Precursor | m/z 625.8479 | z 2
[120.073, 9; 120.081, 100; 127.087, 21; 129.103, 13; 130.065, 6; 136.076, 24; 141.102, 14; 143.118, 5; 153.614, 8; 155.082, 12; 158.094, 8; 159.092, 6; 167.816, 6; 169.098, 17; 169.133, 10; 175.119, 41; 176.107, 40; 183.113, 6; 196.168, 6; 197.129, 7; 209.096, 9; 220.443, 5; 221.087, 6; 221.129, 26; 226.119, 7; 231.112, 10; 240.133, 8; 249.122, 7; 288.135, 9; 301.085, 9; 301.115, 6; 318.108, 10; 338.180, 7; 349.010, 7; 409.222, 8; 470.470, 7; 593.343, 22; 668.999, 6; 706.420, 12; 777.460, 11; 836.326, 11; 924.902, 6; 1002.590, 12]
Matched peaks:
ion	m/z
y1 +R	175.119
y2 +Y	338.180
y3 +A	409.222
y5 +AL	593.343
y6 +L	706.420
y7 +A	777.460
y10 +GPA	1002.590
b2 +FT	249.122
y1-NH3	158.094
b2-H2O	231.112
b3-H2O	288.135
a2	221.129
int(GP-CO)	127.087
int(PA-CO)	141.102
int(GP)	155.082
int(PA)	169.098
int(GPA)	226.119
int(PAA)	240.133
imm F	120.081
imm Y	136.076
Likeliest peptide: FTGPAALALAYR
Posterior probability: 0.99
PTMs: none; Error: -0.5 ppm; Precursor neutral mass: 1249.681 Da

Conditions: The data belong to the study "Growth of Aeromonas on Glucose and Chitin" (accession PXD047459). Species listed for the study: Aeromonas bestiarum and Aeromonas rivuli. Sample conditions: strain: DSM 13956; material: culture supernatant (secretome); medium: M9 minimal medium with amorphous chitin 0.5 g/L. Protease used: trypsin. The instrument in this experiment was Q Exactive HF; ions were fragmented by HCD.